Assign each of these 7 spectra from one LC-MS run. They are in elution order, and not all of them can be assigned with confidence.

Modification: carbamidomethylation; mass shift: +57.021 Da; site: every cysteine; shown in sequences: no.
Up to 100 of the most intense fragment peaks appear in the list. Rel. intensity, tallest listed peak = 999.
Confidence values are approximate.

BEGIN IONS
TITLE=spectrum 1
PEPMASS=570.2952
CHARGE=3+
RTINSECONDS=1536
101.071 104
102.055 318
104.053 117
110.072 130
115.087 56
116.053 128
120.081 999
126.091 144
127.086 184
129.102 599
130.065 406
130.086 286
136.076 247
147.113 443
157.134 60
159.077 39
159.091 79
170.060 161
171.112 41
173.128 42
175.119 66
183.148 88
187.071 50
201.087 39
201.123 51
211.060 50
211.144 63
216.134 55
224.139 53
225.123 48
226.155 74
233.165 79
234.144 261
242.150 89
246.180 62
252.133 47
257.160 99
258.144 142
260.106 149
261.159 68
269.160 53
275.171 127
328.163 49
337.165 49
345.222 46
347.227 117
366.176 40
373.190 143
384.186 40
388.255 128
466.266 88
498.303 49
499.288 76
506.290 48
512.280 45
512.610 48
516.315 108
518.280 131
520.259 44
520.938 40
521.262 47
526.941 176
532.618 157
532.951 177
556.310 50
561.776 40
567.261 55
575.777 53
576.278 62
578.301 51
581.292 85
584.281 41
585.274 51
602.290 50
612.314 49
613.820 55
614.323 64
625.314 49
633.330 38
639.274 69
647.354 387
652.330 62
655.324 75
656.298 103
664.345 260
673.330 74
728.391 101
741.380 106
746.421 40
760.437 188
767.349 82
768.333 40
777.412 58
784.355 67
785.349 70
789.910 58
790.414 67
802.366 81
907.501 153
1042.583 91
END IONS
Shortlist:
- QTK[+43.0058]SNAEFLMQIQK, 0.80
- [+43.0058]-QTKSNAEFLMQIQK, 0.05
The fragments leave the site open.
From protein: Transcription termination factor Rho (rho, Q8CJR6); Location: 672-685; Neutral mass: 1707.864 Da
Explained peaks for the first candidate:
immonium F: 120.08
y1-H2O: 129.10
y1: 147.11
y5: 647.35
immonium E: 102.06
y1-NH3: 130.09
y6: 760.44
y7: 907.50
internal-LMQ: 373.19
y2-NH3: 258.14
y3: 388.26
y2: 275.17
immonium M: 104.05
y4: 516.32
a1: 101.07
b6-NH3: 656.30
y2-H2O: 257.16
b7: 802.37
y4-NH3: 499.29
b6: 673.33
b7-NH3: 785.35
b7-H2O: 784.36
b5: 602.29
y4-H2O: 498.30
b6-H2O++: 328.16
b6++: 337.17
internal-FLMQ: 520.26
b5-H2O: 584.28
b3-NH3: 384.19

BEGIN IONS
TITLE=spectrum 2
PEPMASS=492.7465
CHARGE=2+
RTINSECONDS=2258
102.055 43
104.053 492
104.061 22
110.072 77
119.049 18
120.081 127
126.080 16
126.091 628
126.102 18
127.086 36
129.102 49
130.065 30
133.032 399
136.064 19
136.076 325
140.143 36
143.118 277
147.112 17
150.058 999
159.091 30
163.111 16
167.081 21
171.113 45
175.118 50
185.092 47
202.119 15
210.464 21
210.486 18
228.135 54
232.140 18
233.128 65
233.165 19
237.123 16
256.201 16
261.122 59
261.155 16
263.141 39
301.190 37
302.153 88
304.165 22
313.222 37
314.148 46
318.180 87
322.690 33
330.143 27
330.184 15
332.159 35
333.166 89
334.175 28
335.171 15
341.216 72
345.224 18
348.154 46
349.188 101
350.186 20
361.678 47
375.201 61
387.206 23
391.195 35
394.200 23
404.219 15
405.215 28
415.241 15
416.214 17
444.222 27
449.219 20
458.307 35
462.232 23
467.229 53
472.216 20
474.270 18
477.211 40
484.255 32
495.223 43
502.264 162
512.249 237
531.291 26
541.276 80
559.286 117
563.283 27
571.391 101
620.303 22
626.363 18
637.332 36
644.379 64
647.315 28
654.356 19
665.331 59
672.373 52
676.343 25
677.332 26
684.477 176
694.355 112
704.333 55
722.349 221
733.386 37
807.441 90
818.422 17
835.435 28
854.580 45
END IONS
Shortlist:
- YPSFK[+42.0106]GIM, 0.98
From protein: Electron transfer flavoprotein subunit beta (SCO1082, Q9K417); Location: 189-196; Neutral mass: 983.478 Da
Explained peaks:
y1: 150.06
immonium K(ac)-NH3: 126.09
immonium M: 104.05
immonium Y: 136.08
immonium K(ac): 143.12
b6: 722.35
internal-PSFK[+42.0106]: 502.26
immonium F: 120.08
internal-PSFK[+42.0106]G: 559.29
a6: 694.36
a7: 807.44
b5++: 333.17
y3-H2O: 302.15
internal-K[+42.0106]GI: 341.22
a2: 233.13
internal-FK[+42.0106]G: 375.20
b2: 261.12
b5: 665.33
b6-H2O: 704.33
a4: 467.23
internal-PSFK[+42.0106]GI: 672.37
b6++: 361.68
internal-PSF-H2O: 314.15
b3: 348.15
b4: 495.22
b4-H2O: 477.21
y2: 263.14
y5: 637.33
internal-PSF: 332.16
b5-H2O: 647.32
b7: 835.44
internal-SFK[+42.0106]: 405.22
b3-H2O: 330.14
internal-SFK[+42.0106]G: 462.23
y5-NH3: 620.30
y4-NH3++: 237.12

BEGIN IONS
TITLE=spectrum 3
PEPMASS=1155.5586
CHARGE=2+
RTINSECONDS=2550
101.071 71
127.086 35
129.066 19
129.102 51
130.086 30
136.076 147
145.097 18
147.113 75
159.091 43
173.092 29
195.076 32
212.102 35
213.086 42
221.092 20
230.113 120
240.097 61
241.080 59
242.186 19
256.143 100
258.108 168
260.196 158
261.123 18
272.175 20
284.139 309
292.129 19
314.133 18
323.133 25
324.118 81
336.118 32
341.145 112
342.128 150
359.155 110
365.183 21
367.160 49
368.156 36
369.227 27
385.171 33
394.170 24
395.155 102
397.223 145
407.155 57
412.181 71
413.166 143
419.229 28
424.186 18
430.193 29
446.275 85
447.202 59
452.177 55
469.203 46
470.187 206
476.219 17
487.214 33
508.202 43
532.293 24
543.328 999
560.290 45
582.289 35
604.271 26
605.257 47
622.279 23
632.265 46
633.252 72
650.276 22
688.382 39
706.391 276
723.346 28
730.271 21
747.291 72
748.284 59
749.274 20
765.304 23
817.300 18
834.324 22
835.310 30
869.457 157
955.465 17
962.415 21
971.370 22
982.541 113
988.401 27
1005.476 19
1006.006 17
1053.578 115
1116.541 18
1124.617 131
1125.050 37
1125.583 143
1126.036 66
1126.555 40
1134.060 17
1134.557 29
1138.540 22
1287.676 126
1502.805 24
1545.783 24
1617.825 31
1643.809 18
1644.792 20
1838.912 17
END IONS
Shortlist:
- QETAGYDSK[+43.0058]YAALYYPWIK, 0.90
From protein: Phage tail sheath family protein (SCO4253, Q9L0N8); Location: 316-334; Neutral mass: 2309.103 Da
Explained peaks:
y4: 543.33
internal-PW: 284.14
y5: 706.39
b5-NH3: 470.19
b2: 258.11
y2: 260.20
y6: 869.46
b3-NH3: 342.13
immonium Y: 136.08
internal-PWI: 397.22
b4-NH3: 413.17
y9: 1124.62
y10: 1287.68
a2: 230.11
y8: 1053.58
y7: 982.54
b3-H2O: 341.15
b3: 359.16
internal-PW-CO: 256.14
y3: 446.28
y1: 147.11
b6-NH3: 633.25
b7-H2O: 747.29
b4-H2O: 412.18
a1: 101.07
b2-H2O: 240.10
b2-NH3: 241.08
b7-NH3: 748.28
internal-YPW: 447.20
internal-AGYD: 407.16
y1-H2O: 129.10
b6-H2O: 632.27
b5-H2O: 469.20
internal-YPWI: 560.29
immonium W: 159.09
b5: 487.21
internal-GYD: 336.12
y1-NH3: 130.09
b8-NH3: 835.31
b4: 430.19
internal-TA: 173.09
internal-YAAL: 419.23
b7: 765.30
a6: 622.28
b6: 650.28
b8-H2O: 834.32
internal-GY: 221.09
internal-AG: 129.07
y2-H2O: 242.19
internal-AGY: 292.13
y13-NH3: 1643.81
internal-YYP: 424.19
internal-YP: 261.12
internal-TA-CO: 145.10

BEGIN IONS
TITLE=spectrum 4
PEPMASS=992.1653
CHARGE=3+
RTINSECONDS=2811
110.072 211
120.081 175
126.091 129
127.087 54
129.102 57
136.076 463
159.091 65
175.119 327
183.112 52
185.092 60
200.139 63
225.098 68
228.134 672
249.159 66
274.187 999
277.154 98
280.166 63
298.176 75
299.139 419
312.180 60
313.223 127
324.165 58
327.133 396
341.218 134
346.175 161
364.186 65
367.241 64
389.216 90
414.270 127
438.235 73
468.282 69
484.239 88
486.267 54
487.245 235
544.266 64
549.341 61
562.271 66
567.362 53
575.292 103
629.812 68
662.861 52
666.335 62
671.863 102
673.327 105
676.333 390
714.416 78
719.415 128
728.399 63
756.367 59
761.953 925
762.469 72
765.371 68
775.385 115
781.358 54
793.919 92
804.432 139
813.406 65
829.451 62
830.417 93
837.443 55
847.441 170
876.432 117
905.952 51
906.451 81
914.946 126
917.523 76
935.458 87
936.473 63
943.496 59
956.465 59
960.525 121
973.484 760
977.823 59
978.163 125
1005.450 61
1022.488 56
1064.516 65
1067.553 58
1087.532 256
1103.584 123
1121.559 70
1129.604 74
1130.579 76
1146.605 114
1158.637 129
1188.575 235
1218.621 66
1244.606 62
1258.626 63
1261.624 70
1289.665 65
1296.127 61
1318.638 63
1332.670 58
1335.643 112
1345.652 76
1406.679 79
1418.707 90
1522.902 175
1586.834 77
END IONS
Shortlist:
- GGLLNEDVHSVHSPSLADWLK[+43.0058]TWDVR, 0.90
From protein: Dihydroxy-acid dehydratase (ilvD, O69198); Location: 347-372; Neutral mass: 2973.474 Da
Explained peaks:
y2: 274.19
b3: 228.13
y1: 175.12
immonium H: 110.07
y6: 847.44
b4: 341.22
a4: 313.22
b18++: 914.95
y7: 960.53
y8: 1146.61
b13++: 673.33
y4: 575.29
y6-NH3: 830.42
y3: 389.22
internal-PSLAD: 484.24
b9: 935.46
b13: 1345.65
internal-PSL: 298.18
b5-NH3: 438.24
b11: 1121.56
y9: 1261.62
b15++: 765.37
b12++: 629.81
b20++: 1064.52
immonium W: 159.09
b16-NH3++: 813.41
a3: 200.14
internal-PSL-H2O: 280.17
b12: 1258.63
y9-NH3: 1244.61
y7-NH3: 943.50
b15-H2O++: 756.37
y10: 1332.67
internal-VHS: 324.17
b10: 1022.49

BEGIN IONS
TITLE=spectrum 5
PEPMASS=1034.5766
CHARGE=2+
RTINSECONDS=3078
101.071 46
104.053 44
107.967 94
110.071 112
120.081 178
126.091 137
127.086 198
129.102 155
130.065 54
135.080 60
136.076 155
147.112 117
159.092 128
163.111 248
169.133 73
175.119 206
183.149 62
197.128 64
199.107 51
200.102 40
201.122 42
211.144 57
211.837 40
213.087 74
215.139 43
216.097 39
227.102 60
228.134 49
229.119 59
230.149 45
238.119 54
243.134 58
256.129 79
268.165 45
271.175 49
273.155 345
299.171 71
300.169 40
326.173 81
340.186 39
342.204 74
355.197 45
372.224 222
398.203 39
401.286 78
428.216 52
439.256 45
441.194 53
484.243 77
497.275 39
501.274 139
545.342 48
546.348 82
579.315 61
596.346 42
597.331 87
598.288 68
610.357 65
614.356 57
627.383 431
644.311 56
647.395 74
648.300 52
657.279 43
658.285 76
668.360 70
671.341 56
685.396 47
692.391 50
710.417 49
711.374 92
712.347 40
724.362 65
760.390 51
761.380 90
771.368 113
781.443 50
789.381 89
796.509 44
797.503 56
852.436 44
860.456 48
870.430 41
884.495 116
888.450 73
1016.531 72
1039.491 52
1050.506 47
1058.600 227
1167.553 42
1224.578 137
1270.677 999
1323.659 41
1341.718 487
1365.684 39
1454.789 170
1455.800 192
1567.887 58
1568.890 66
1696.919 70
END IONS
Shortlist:
- TK[+43.0058]VELLAPDFNAVPELLR, 0.90
From protein: Lipoyl synthase (lipA, Q9S2P2); Location: 156-173; Neutral mass: 2067.139 Da
Explained peaks:
y11: 1270.68
y12: 1341.72
y5: 627.38
b2: 273.16
y9: 1058.60
b3: 372.22
y1: 175.12
y13 iso1: 1455.80
immonium F: 120.08
y13: 1454.79
b4: 501.27
b5-NH3: 597.33
internal-VPE: 326.17
b2-NH3: 256.13
y3: 401.29
b4-NH3: 484.24
internal-PD: 213.09
internal-VEL: 342.20
internal-VP-CO: 169.13
y15: 1696.92
y14 iso1: 1568.89
y5-NH3: 610.36
internal-VP: 197.13
b10++: 579.32
internal-PE: 227.10
internal-VE: 229.12
internal-EL: 243.13
y14: 1567.89
b5: 614.36
internal-PE-CO: 199.11
b7-NH3: 781.44
b6-NH3: 710.42
y2-NH3: 271.18
b3-NH3: 355.20
internal-VPEL: 439.26
internal-AVP: 268.17
internal-EL-CO: 215.14
internal-VE-CO: 201.12
b5-H2O: 596.35
b9-NH3++: 497.28
internal-PEL: 340.19

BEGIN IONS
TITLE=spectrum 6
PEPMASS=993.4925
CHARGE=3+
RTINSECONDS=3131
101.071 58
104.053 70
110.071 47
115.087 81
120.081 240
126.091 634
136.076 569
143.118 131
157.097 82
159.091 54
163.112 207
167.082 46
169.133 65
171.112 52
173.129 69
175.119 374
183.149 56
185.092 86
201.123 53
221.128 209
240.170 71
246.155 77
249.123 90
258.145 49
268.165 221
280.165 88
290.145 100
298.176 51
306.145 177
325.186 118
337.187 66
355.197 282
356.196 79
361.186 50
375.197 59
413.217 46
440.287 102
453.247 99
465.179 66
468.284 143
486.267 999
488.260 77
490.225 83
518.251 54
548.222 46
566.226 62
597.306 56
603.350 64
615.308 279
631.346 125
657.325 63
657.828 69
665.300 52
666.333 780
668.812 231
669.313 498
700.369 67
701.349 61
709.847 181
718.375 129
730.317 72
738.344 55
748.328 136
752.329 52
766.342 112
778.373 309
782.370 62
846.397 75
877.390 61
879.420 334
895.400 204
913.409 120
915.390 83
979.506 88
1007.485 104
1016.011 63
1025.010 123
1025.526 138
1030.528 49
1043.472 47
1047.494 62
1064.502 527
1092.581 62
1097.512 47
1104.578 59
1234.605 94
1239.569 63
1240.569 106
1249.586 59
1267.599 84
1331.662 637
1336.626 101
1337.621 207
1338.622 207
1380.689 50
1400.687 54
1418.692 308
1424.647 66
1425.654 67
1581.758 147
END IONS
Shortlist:
- TFGMESLFP[+15.9949]SLGIYSPK[+42.0106]GQTYEPVDR with an M+1 precursor, 0.90
From protein: Pyruvate dehydrogenase E1 component (aceE1, Q9S2Q3); Location: 539-564; Neutral mass: 2977.456 Da (M+1 peak)
Explained peaks:
y4: 486.27
y11++: 666.33
y11: 1331.66
immonium K(ac)-NH3: 126.09
immonium Y: 136.08
y9: 1064.50
y1: 175.12
y7: 879.42
y6: 778.37
y12: 1418.69
internal-SPK[+42.0106]: 355.20
y5: 615.31
immonium F: 120.08
internal-PK[+42.0106]: 268.17
a2: 221.13
b8-H2O: 895.40
y12++: 709.85
b3: 306.15
y13: 1581.76
b7-H2O: 748.33
immonium K(ac): 143.12
b8: 913.41
internal-PK[+42.0106]G: 325.19
b7: 766.34
y8: 1007.49
y2: 290.15
internal-PK[+42.0106]GQ: 453.25
y10: 1234.61
b2: 249.12
internal-SP: 185.09
internal-SP-CO: 157.10
internal-K[+42.0106]GQ: 356.20
internal-PK[+42.0106]-CO: 240.17
immonium M: 104.05
internal-SL-CO: 173.13
y11-H2O++ iso1: 657.83
internal-SPK[+42.0106]-H2O: 337.19
internal-FGME: 465.18
y11-H2O++: 657.33
b5: 566.23
y13-H2O++: 782.37
immonium Q: 101.07
y5-H2O: 597.31
a7: 738.34
y12-H2O: 1400.69
internal-SL: 201.12
internal-LG: 171.11
internal-SLG: 258.15
internal-SP-H2O: 167.08
b5-H2O: 548.22

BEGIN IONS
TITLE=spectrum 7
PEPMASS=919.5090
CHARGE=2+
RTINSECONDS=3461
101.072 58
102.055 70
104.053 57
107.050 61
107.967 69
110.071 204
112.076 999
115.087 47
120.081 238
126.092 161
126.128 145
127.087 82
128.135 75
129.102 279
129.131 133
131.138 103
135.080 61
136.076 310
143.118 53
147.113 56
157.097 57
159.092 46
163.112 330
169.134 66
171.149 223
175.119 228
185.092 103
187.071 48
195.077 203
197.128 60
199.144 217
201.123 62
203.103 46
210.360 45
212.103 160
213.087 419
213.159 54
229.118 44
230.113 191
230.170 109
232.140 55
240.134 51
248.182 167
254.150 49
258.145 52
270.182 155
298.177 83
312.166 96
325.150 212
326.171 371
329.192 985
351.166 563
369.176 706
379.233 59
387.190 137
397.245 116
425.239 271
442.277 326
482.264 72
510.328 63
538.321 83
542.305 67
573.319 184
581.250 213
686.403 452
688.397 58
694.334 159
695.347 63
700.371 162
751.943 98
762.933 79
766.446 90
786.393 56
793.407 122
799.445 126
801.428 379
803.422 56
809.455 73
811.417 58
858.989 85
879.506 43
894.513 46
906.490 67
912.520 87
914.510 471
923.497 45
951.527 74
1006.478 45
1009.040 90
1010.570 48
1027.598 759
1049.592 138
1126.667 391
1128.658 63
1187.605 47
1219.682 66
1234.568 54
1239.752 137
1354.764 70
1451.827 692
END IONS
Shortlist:
- ETK[+27.9949]PDLVLLDLMLPGR, 0.90
From protein: DNA-binding response regulator MtrA (SCO3013, Q9KYW8); Location: 48-63; Neutral mass: 1837.003 Da
Explained peaks:
y3: 329.19
y9: 1027.60
b3-H2O: 369.18
y13: 1451.83
y8: 914.51
y6: 686.40
b2-H2O: 213.09
y10: 1126.67
y7: 801.43
internal-PDL: 326.17
y4: 442.28
internal-PDLV: 425.24
y1: 175.12
b5-H2O: 581.25
y5: 573.32
b6-H2O: 694.33
b3: 387.19
y11: 1239.75
b7-H2O: 793.41
y3-NH3: 312.17
internal-PDLVL: 538.32
internal-K[+27.9949]PDL: 482.26
y12: 1354.76
a1: 102.06
b8-H2O: 906.49
internal-DL-CO: 201.12
b7: 811.42
immonium M: 104.05
y2: 232.14
internal-LV: 213.16
internal-TK[+27.9949]: 258.15
internal-TK[+27.9949]-H2O: 240.13
internal-K[+27.9949]P: 254.15
y9-NH3: 1010.57
a2: 203.10
internal-DL: 229.12

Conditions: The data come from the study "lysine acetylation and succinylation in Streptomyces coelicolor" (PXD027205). The sample derives from Streptomyces coelicolor. Mycelium from TSB with 50 mM glucose was lysed in urea buffer with deacetylase inhibitors, TCA-precipitated and trypsin-digested. Acetyl- or succinyl-lysine peptides were enriched with antibody beads and run by nanoLC-MS/MS, data-dependent top 20, on a Q Exactive Orbitrap. Recorded for this sample: strain: M145; material: mycelium cells; medium: TSB with 50 mM glucose; time: log phase, 2 days. Digestion enzyme: trypsin. These are HCD spectra acquired on Q Exactive HF-X.